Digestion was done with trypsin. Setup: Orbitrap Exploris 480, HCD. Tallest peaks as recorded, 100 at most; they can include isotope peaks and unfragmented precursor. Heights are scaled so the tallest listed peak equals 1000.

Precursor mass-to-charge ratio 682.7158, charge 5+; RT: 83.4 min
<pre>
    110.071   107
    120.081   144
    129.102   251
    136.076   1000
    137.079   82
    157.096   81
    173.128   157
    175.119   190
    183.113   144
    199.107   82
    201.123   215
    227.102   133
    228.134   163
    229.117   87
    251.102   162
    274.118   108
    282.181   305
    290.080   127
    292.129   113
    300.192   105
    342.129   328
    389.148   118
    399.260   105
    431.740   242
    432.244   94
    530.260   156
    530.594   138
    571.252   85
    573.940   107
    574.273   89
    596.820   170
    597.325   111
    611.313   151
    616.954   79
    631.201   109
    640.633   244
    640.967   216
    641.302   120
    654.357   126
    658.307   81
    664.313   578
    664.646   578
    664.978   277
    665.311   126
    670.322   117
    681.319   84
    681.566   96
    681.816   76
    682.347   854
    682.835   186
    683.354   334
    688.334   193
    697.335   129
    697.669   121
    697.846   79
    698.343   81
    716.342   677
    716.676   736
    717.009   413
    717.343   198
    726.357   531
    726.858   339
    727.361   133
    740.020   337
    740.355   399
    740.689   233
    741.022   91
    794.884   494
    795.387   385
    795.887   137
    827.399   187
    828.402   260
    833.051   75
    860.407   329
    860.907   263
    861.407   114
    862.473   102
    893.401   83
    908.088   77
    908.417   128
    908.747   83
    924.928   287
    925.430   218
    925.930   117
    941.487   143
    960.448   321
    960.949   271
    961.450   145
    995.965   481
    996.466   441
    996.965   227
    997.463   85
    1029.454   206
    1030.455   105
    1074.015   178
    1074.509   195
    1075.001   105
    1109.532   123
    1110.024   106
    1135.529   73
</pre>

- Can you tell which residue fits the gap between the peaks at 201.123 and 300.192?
  The difference is 99.069, which corresponds to valine (V), residue mass 99.068.

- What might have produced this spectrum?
  VTVVC[Carbamidomethyl]EPEDYAGVAAEMHGSDSKDTSLETRR
ID confidence: high, 99%
Alternatives: none close

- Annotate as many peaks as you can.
  immonium Y 136.076
y_20(3+) 13C 716.676
y_20(3+) 716.342
y_18(3+) 664.313
y_18(3+) 13C 664.646
y_13(2+) 726.357
y_14(2+) 794.884
y_18(2+) 995.965
y_18(2+) 13C 996.466
y_20(3+) 13C2 717.009
y_21(3+) 13C 740.355
y_14(2+) 13C 795.387
y_13(2+) 13C 726.858
y_21(3+) 740.020
y_15(2+) 860.407
internal-PED 342.129
y_17(2+) 960.448
b_3-H2O 282.181
y_16(2+) 924.928
y_18(3+) 13C2 664.978
y_17(2+) 13C 960.949
y_15(2+) 13C 860.907
internal-GV-CO 129.102
y_17(3+) 640.633
y_7(2+) 431.740
y_21(3+) 13C2 740.689
y_18(2+) 13C2 996.965
y_16(2+) 13C 925.430
y_17(3+) 13C 640.967
b_2 201.123
b_9 1029.454
y_20(3+) 13C3 717.343
y_20(2+) 13C 1074.509
b_6 688.334
y_1 175.119
y_20(2+) 1074.015
y_10(2+) 596.820
internal-AGV 228.134
a_2 173.128
y_14(3+) 530.260
y_17(2+) 13C2 961.450
b_2-H2O 183.113
y_14(3+) 13C 530.594
y_14(2+) 13C2 795.887
y_13(2+) 13C2 727.361
internal-EP 227.102
y_19(3+) 697.335
y_25(3+) 13C 908.417
internal-C[Carbamidomethyl]E 290.080
y_18(3+) 13C3 665.311
y_21(2+) 1109.532
y_19(3+) 13C 697.669
y_17(3+) 13C2 641.302
internal-VC[Carbamidomethyl]E 389.148
y_16(2+) 13C2 925.930
b_6-H2O 670.322
y_15(2+) 13C2 861.407
internal-YAG 292.129
y_10(2+) 13C 597.325
immonium H 110.071
y_15(3+) 573.940
y_21(2+) 13C 1110.024
y_20(2+) 13C2 1075.001
b_3 300.192
b_4 399.260
b_9 13C 1030.455
y_7 862.473
y_7(2+) 13C 432.244
y_21(3+) 13C3 741.022
y_15(3+) 13C 574.273
y_18(2+) 13C3 997.463
y_25(3+) 13C2 908.747
immonium Y 13C 137.079
internal-EP-CO 199.107
internal-GV 157.096
y_12(2+) 13C 698.343
y_12(2+) 697.846
y_16(3+) 616.954
y_25(3+) 908.088